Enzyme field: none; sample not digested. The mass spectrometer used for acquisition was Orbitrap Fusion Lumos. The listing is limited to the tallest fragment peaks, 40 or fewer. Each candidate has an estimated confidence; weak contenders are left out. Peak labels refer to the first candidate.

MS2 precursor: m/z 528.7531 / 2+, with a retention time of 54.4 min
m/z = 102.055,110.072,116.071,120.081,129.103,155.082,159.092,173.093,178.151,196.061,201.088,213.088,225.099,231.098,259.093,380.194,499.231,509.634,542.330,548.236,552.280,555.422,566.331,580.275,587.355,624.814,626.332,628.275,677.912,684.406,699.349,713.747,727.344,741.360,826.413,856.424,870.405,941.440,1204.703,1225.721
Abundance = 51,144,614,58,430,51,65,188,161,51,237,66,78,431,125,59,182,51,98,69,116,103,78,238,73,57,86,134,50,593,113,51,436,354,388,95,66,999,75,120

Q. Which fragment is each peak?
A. {"102.055": "Imm-E", "110.072": "Imm-H", "116.071": "y1", "120.081": "Imm-F", "173.093": "a2", "201.088": "b2", "213.088": "y2-H2O", "231.098": "y2", "380.194": "internal-IEH", "499.231": "internal-HFVD", "552.280": "a5", "580.275": "b5", "699.349": "a6", "727.344": "b6", "826.413": "b7", "856.424": "y7", "941.440": "b8"}

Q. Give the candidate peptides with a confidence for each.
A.
- AEIEHFVDP (0.99)